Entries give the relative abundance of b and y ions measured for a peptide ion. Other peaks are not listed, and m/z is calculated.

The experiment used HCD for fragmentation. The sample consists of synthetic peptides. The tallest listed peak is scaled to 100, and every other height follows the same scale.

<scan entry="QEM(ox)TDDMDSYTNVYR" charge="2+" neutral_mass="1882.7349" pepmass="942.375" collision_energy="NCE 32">
<mz_values>175.119 258.108 338.182 405.144 437.251 551.294 652.341 815.405 902.437 1017.464 1148.504 1263.531 1378.558 1479.606 1626.641</mz_values>
<intensity_values>36 30 55 9 22 27 53 35 100 76 55 51 47 44 7</intensity_values>
<annotation>"y1" "b2" "y2" "b3" "y3" "y4" "y5" "y6" "y7" "y8" "y9" "y10" "y11" "y12" "y13"</annotation>
</scan>

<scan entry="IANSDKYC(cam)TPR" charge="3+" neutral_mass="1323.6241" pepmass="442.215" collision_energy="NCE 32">
<mz_values>175.119 185.128 272.172 373.219 412.708 470.221 513.737 533.250 570.759 606.277 696.313 824.408 939.435 1026.467</mz_values>
<intensity_values>6 19 20 16 23 13 37 58 54 77 100 26 20 17</intensity_values>
<annotation>"y1" "b2" "y2" "y3" "y6++" "y7++" "y8++" "y4" "y9++" "y10++" "y5" "y6" "y7" "y8"</annotation>
</scan>

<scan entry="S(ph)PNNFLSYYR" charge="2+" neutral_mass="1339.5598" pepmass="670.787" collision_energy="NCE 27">
<mz_values>175.119 265.058 338.182 379.101 481.740 493.144 501.246 587.288 588.278 640.213 701.362 848.430 962.473 1076.516 1173.569</mz_values>
<intensity_values>9 6 11 2 1 4 13 21 54 6 46 32 100 11 2</intensity_values>
<annotation>"y1" "b2" "y2" "b3" "y7++" "b4" "y3" "y9++" "y4" "b5" "y5" "y6" "y7" "y8" "y9"</annotation>
</scan>